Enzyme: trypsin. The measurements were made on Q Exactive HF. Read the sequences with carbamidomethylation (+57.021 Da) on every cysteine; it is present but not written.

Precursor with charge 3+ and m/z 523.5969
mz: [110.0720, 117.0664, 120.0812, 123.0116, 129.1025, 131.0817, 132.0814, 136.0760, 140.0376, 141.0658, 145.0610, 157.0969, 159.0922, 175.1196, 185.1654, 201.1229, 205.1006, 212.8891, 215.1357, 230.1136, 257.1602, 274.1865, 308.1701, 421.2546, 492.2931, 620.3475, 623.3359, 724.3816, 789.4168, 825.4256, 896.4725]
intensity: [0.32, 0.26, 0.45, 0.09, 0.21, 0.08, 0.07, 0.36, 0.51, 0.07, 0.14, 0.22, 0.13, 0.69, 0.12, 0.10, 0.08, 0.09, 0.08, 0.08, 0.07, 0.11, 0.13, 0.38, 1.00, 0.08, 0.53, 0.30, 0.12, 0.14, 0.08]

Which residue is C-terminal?
R = arginine.

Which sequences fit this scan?
1. GSGTQEIATTMAFVR (firm)

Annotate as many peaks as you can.
117.0664 = a2 | 120.0812 = imm F | 145.0610 = b2 | 175.1196 = y1 | 230.1136 = int. TQ | 257.1602 = y2-NH3 | 274.1865 = y2 | 421.2546 = y3 | 492.2931 = y4 | 623.3359 = y5 | 724.3816 = y6 | 825.4256 = y7 | 896.4725 = y8

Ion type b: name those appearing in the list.
b2.

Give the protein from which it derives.
Pyruvate dehydrogenase E1 component (RSA3_13260, A0A147F5E6, Microbacterium testaceum), residues 499 to 513 (not unique: other genes encoding it, 4).

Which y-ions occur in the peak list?
y1, y2, y3, y4, y5, y6, y7 and y8.